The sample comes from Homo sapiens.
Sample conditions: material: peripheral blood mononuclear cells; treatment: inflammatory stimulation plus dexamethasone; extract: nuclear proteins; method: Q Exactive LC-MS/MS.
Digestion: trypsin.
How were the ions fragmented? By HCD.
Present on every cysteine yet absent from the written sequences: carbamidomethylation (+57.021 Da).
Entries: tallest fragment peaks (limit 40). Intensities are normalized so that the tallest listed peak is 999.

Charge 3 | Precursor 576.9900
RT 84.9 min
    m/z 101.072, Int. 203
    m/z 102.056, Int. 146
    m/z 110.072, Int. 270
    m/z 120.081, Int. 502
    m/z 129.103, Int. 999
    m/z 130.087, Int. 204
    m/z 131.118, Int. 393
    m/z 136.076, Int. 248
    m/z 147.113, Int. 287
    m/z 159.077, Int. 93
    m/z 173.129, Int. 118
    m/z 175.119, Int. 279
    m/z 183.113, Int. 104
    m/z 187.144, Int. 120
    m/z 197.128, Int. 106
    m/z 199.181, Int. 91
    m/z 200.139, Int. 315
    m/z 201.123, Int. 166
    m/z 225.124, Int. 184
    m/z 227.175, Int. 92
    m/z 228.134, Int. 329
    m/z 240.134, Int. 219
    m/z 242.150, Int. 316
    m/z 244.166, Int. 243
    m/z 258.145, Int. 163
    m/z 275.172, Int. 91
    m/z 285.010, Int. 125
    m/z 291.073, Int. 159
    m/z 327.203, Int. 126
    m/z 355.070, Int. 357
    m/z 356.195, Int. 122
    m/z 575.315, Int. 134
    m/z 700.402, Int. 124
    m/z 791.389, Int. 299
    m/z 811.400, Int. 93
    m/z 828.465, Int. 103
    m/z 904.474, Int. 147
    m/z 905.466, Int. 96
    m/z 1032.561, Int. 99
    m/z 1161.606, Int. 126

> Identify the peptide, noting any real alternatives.
* LQNLVEKISETAQQK (confidence 99%)

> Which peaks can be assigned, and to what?
Imm-Q: 101.07
Imm-E: 102.06
y1-H2O: 129.10
y1-NH3: 130.09
y1: 147.11
b2-NH3: 225.12
b2: 242.15
y2-NH3: 258.15
y2: 275.17
int NLV: 327.20
b3: 356.20
y5: 575.32
y7: 791.39
y8: 904.47
y9: 1032.56
y10: 1161.61

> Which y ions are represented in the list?
y1, y2, y5, y7, y8, y9 and y10.

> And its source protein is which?
Transcription initiation factor TFIID subunit 4 (TAF4, O00268), residues 910 to 924.

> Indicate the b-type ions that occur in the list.
b2 and b3.